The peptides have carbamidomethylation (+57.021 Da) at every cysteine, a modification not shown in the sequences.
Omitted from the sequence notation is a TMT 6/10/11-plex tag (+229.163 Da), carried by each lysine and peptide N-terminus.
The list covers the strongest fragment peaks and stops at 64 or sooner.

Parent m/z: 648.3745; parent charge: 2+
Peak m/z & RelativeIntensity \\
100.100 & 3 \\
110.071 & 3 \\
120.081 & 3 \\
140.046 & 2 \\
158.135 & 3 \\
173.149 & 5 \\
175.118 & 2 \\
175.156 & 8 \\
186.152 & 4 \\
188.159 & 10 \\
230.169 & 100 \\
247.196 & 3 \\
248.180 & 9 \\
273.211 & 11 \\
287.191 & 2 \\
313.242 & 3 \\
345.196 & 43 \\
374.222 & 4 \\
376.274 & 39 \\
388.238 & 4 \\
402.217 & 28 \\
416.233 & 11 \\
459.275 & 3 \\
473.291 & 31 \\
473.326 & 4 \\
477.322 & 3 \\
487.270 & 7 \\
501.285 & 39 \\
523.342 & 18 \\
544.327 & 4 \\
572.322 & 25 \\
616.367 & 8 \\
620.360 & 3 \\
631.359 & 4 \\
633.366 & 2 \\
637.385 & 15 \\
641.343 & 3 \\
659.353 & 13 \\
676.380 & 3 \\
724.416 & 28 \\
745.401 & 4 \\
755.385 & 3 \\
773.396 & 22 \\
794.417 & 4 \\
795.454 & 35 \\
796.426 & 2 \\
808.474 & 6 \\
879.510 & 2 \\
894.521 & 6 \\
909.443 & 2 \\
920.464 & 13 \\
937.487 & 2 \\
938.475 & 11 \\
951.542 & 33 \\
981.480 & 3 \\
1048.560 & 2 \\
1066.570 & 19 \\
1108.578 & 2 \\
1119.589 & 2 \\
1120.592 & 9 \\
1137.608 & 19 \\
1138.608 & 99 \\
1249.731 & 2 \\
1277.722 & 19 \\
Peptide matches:
1. DGVASNFK - almost certain
PTMs: only the fixed ones
Formula: C52[13C]8H96N12[15N]2O17
Monoisotopic mass: 1294.7287 Da
Precursor error: +4.4 ppm
Bond coverage: 7 of 7
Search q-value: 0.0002
Precursor neutral mass: 1294.734 Da
Order taken from the database: none
Fragment annotation: 120.081 immonium F; 230.169 whole tag; 345.196 b1; 374.222 a2; 376.274 y1; 402.217 b2; 473.291 a3; 501.285 b3; 523.342 y2; 544.327 a4; 572.322 b4; 620.360 y3-NH3; 631.359 a5; 637.385 y3; 641.343 b5-H2O; 659.353 b5; 724.416 y4; 745.401 a6; 755.385 b6-H2O; 773.396 b6; 795.454 y5; 894.521 y6; 920.464 b7; 951.542 y7

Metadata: Sample organism: Nematostella vectensis. Sample details: material: decellularized mesoglea (extracellular matrix). The protease used was trypsin. What were the spectra measured on? Q Exactive.